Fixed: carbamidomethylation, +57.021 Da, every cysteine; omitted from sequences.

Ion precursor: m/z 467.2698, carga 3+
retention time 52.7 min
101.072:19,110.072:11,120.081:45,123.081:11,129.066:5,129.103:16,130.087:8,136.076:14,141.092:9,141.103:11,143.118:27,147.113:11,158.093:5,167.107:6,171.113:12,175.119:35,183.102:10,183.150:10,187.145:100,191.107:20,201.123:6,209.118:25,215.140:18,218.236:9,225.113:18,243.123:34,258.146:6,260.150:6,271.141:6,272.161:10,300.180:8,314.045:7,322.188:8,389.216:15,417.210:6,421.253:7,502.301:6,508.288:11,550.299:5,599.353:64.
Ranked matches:
1. TLGLSSK(+114.04)PIVDR: firm
Modified residues: a diglycine remnant of ubiquitin on K7
Theoretical neutral mass: 1398.7831 Da
Error: +3.2 ppm
Intensity explained: 51%
Bond coverage: 8 of 11
From protein: Synaptojanin-2 (SYNJ2, O15056)
Residues: 411-422
Marked peaks: y1 at 175.12, y3 at 389.22, y4 at 502.30, y5 at 599.35, y5^2 at 300.18, y6^2 at 421.25, y8^2 at 508.29, b2 at 215.14, b3 at 272.16, y1-NH3 at 158.09, a2 at 187.15, internal LG-CO at 143.12, internal LG at 171.11, internal LS at 201.12, internal GLS at 258.15, internal SSK(+114.04) at 417.21

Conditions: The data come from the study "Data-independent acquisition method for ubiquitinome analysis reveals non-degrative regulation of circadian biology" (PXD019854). The material is from Homo sapiens. Conditions of this sample: strain: U2OS; material: cells; treatment: MG132 (proteasome inhibitor); dose: 10 µM; time: 4 h; medium: DMEM with 10% fetal bovine serum; extract: diGly (K-ε-GG) antibody enrichment; fraction: pool P1. Digestion enzyme: trypsin. The fragmentation method was HCD, and the measurements were made on Q Exactive.